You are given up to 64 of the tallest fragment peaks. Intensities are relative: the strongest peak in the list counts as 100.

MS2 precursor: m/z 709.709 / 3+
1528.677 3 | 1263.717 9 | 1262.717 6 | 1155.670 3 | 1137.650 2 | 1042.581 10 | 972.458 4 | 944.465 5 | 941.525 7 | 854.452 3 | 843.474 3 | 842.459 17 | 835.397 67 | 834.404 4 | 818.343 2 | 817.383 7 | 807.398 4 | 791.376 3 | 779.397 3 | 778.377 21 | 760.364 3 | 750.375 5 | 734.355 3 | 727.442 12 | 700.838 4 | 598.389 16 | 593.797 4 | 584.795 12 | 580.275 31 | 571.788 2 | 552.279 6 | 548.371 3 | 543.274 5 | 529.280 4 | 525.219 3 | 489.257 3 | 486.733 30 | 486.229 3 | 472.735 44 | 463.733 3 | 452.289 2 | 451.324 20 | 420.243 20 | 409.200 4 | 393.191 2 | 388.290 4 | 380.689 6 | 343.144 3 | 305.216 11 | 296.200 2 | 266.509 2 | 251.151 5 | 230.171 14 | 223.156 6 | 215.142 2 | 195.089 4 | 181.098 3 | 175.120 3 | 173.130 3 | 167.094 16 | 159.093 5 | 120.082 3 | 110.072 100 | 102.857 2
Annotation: 451.324 = y_1; 598.389 = y_2; 727.442 = y_3; 842.459 = y_4; 941.525 = y_5; 1042.581 = y_6; 1155.670 = y_7; 854.452 = y_12 2+; 420.243 = b_1; 580.275 = b_2; 778.377 = b_4; 835.397 = b_5; 972.458 = b_6; 486.733 = b_6 2+; 543.274 = b_7 2+; 593.797 = b_8 2+; 700.838 = b_10 2+; 1137.650 = y_7-H2O; 760.364 = b_4-H2O; 817.383 = b_5-H2O; 584.795 = b_8-H2O 2+; 552.279 = a_2; 807.398 = a_5; 944.465 = a_6; 167.094 = int(GH-CO); 195.089 = int(GH); 215.142 = int(LT); 223.156 = int(HL-CO); 251.151 = int(HL); 393.191 = int(PTGH); 110.072 = H immonium; 120.082 = F immonium; 305.216 = intact tag
Putative peptide: (+304.21)-DC(+57.02)PTGHLTVDEFK(+304.21)
Probability correct: 99%
Intensity explained: 74%
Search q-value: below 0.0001
Order taken from the database: P3-T4

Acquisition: The sample is from Mus musculus. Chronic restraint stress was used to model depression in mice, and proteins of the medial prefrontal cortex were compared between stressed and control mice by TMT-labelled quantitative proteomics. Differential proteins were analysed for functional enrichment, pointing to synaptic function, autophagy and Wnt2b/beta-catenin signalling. Sample conditions: material: medial prefrontal cortex. Cleaved with trypsin. These spectra were measured on Orbitrap Fusion Lumos.